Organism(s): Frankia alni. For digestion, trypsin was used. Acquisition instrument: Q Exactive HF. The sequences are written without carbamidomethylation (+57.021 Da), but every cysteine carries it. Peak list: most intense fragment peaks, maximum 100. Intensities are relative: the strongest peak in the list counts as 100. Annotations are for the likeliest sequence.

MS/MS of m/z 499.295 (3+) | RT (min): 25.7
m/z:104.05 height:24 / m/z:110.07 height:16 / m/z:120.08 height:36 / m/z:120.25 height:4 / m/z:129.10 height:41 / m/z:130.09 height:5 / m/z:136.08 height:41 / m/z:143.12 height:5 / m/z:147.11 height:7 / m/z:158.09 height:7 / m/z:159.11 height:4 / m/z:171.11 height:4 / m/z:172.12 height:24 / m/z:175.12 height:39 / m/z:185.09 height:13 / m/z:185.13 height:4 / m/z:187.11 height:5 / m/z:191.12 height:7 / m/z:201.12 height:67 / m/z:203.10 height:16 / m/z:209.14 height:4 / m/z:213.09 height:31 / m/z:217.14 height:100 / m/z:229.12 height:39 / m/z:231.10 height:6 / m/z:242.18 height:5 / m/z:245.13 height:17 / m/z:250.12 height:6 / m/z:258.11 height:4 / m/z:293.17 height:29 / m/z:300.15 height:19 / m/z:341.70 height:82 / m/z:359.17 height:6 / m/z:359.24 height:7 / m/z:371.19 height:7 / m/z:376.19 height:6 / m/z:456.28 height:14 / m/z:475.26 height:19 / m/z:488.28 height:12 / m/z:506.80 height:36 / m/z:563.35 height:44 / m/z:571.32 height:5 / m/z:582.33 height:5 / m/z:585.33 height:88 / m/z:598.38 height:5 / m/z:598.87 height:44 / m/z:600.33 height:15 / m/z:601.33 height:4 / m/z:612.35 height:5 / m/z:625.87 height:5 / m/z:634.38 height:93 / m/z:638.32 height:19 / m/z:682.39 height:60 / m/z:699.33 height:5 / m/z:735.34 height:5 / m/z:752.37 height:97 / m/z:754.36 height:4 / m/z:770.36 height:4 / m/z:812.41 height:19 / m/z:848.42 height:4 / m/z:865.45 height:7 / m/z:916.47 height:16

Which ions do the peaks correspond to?
175.12 y1 +R, 598.38 y5, 456.28 y8(2+) +GQK, 506.80 y9(2+) +T, 563.35 y10(2+) +I, 598.87 y11(2+) +A, 634.38 y12(2+) +A, 229.12 b2 +DL, 300.15 b3 +A, 371.19 b4 +A, 585.33 b6 +IT, 158.09 y1-NH3, 625.87 y12-NH3(2+), 201.12 a2

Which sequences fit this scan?
DLAAITGQKPAVRR [almost certain]

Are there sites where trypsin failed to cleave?
The count is 1, after R13.

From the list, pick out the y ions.
y1, y5, y8, y9, y10, y11 and y12.